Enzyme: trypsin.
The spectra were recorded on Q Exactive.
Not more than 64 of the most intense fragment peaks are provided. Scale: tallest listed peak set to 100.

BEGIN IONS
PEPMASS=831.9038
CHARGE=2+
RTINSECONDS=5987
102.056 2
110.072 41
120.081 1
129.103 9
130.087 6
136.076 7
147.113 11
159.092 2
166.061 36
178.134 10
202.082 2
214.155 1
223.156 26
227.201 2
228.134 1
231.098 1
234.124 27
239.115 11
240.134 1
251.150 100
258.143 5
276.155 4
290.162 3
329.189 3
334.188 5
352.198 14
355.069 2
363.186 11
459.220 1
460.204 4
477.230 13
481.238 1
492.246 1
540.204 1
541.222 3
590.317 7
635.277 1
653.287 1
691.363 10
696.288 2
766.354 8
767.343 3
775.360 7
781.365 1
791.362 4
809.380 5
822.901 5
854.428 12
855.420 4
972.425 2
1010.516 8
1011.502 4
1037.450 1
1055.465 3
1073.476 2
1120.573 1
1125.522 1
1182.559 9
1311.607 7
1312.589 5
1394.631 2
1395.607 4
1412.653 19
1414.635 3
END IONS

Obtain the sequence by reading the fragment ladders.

The precursor appears at m/z 831.9038 with charge 2+; its neutral mass is 1661.793 Da.

We read the y series from the C-terminus, starting from water plus a proton (19.018):
y1 147.113: +128.095 = K
y2 276.155: +129.042 = E
y3 363.186: +87.031 = S
y4 477.230: +114.044 = N
y5 590.317: +113.087 = L/I
y6 691.363: +101.046 = T
y7 854.428: +163.065 = Y
y(n) 1010.516: +156.088 = a gap, perhaps R, or G + V
y(n) 1182.559: +172.043 = a gap, perhaps D + G
y(n) 1311.607: +129.048 = E
y(n) 1412.653: +101.046 = T
What is left from the last y ion to MH+: 250.15 = a gap, perhaps H + L/I

Beginning at a proton (1.007), read the b ions from the N-terminus:
b2 251.150: +250.143 = a gap, perhaps H + L/I
b3 352.198: +101.048 = T
b4 481.238: +129.040 = E
b6 653.287: +172.049 = a gap, perhaps D + G
b(n) 809.380: +156.093 = a gap, perhaps R, or G + V
b(n) 1073.476: +264.096 = a gap, perhaps T + Y

These steps get as far as [250.143 Da]TE[172.049 Da][156.093 Da]YTLNSEK, leaving the gaps open. Any L could be I.

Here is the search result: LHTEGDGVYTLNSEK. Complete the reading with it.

- LH: calculated 250.143, observed 250.143
- GD: calculated 172.048, observed 172.049
- GV: calculated 156.090, observed 156.093
The peptide's calculated mass is 1661.790 Da.

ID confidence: confident
What each peak is: imm(E) (102.056) | imm(H) (110.072) | y1-H2O (129.103) | y1-NH3 (130.087) | imm(Y) (136.076) | y1 (147.113) | internal-NS (202.082) | a2 (223.156) | internal-LN (228.134) | internal-TE (231.098) | internal-HT (239.115) | b2 (251.150) | y2-H2O (258.143) | y2 (276.155) | b3-H2O (334.188) | b3 (352.198) | y3 (363.186) | y4-H2O (459.220) | y4-NH3 (460.204) | y4 (477.230) | b4 (481.238) | internal-YTLN (492.246) | y5 (590.317) | b6-H2O (635.277) | b6 (653.287) | y6 (691.363) | y14-H2O++ (766.354) | y14++ (775.360) | b8-H2O (791.362) | b8 (809.380) | precursor-H2O++ (822.901) | y7 (854.428) | y9 (1010.516) | b10 (1073.476) | y11 (1182.559) | y12 (1311.607) | y13-H2O (1394.631) | y13 (1412.653)